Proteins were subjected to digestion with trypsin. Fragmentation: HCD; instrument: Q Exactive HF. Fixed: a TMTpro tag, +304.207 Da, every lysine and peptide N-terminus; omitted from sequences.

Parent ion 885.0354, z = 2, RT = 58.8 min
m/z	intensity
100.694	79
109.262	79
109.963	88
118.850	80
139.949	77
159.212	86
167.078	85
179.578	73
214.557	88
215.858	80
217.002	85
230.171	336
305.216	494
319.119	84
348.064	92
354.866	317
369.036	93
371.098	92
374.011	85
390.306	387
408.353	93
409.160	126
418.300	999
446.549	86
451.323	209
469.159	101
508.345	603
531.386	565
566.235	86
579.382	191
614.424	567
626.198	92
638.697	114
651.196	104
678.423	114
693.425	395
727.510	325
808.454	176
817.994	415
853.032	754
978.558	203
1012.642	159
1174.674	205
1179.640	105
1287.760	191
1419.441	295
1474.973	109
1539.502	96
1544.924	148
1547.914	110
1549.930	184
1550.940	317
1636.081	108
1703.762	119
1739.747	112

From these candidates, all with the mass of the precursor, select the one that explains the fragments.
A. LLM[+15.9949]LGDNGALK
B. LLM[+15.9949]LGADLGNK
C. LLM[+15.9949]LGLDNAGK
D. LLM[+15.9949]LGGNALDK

C, sequence LLM[+15.9949]LGLDNAGK.

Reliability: firm
Peaks accounted for:
305.216,cleaved tag
390.306,a1
418.300,b1
451.323,y1
508.345,y2
531.386,b2
579.382,y3
614.424,b3-CH4SO
678.423,b3
693.425,y4
727.510,b4-CH4SO
808.454,y5
853.032,precursor-CH4SO^2
978.558,y7
1012.642,b7-CH4SO
1174.674,y9-CH4SO
1287.760,y10-CH4SO